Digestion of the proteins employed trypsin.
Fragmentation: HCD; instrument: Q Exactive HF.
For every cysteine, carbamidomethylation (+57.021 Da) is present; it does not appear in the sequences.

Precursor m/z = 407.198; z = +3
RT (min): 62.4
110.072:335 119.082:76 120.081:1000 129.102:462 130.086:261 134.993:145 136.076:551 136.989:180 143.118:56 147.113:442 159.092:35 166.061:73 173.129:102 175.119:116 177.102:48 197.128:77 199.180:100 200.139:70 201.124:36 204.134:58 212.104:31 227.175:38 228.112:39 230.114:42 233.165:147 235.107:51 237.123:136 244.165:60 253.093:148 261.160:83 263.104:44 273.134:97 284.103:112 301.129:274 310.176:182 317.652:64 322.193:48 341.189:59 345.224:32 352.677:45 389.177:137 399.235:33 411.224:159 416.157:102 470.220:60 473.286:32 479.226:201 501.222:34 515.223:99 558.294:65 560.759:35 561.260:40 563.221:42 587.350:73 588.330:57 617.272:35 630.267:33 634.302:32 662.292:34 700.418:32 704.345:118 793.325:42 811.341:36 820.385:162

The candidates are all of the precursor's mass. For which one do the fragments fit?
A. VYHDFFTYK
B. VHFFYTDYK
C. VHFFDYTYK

VYHDFFTYK, listed as A. Ion types: b and y; matched: 9 for A, 3 for B and 4 for C.

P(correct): 99%
Peak assignments: 147.113: y1, 310.176: y2, 411.224: y3, 558.294: y4, 820.385: y6, 479.226: y7^2, 560.759: y8^2, 515.223: b4, 662.292: b5, 129.102: y1-H2O, 130.086: y1-NH3, 470.220: y7-H2O^2, 634.302: a5, 235.107: internal DF-CO, 253.093: internal HD, 263.104: internal DF, 273.134: internal YH-CO, 301.129: internal YH, 416.157: internal YHD, 563.221: internal YHDF, 110.072: immonium H, 120.081: immonium F, 136.076: immonium Y, 561.260: y8^2 iso1